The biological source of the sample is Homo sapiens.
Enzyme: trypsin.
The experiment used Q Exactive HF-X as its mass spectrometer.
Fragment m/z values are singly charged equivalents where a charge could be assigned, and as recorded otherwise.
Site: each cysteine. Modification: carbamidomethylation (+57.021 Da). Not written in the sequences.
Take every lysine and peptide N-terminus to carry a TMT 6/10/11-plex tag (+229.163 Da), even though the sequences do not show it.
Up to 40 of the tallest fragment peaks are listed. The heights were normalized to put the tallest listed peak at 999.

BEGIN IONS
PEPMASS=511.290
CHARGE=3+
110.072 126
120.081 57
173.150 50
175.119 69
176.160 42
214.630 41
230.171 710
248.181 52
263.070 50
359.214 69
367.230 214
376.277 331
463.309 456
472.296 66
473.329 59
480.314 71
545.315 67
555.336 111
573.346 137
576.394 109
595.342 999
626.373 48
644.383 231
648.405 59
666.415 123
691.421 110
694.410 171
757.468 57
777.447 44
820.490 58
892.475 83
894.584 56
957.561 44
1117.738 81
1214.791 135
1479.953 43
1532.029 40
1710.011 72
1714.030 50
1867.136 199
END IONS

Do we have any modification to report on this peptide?
Yes, it bears oxidation on M5.

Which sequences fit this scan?
HLDVM[Oxidation]DLSK - 0.99

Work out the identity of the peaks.
b3 at 595.34, whole tag at 230.17, y2 at 463.31, y1 at 376.28, b1 at 367.23, b4 at 694.41, Imm-H at 110.07, a4 at 666.42, y4 at 691.42, y3 at 576.39, b6-CH4SO at 892.48, b2 at 480.31, internal-M[Oxidation]D at 263.07, b5-CH4SO at 777.45

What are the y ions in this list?
y1, y2, y3 and y4.